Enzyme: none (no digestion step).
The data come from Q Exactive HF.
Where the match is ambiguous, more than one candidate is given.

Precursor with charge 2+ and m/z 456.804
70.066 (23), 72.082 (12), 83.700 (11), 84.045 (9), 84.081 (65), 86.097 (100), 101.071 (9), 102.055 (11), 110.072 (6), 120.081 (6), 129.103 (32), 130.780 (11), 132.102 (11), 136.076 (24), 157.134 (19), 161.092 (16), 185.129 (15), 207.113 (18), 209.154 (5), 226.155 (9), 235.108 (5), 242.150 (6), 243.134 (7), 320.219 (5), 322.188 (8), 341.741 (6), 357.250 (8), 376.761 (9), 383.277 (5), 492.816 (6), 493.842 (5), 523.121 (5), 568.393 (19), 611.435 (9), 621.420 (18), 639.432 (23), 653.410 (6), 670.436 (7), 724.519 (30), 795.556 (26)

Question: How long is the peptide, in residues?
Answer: Number of residues: 9.

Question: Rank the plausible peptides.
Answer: RLLGKALAA, 99%

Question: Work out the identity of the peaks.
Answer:
L/I immonium	86.097
K-NH3 immonium	84.081
b6	639.432
b5	568.393
b6-H2O	621.420
y2	161.092
a6	611.435
b7²⁺	376.761
b3	383.277
b6²⁺	320.219

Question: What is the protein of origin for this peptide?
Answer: ADP-ribose pyrophosphatase, mitochondrial (NUDT9, Q9BW91), residues 4 to 12.

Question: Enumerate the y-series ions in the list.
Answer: y2.

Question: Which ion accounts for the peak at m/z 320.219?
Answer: The annotation at m/z 320.219 is b6²⁺, which stands for the first 6 residues (RLLGKA), charge 2+.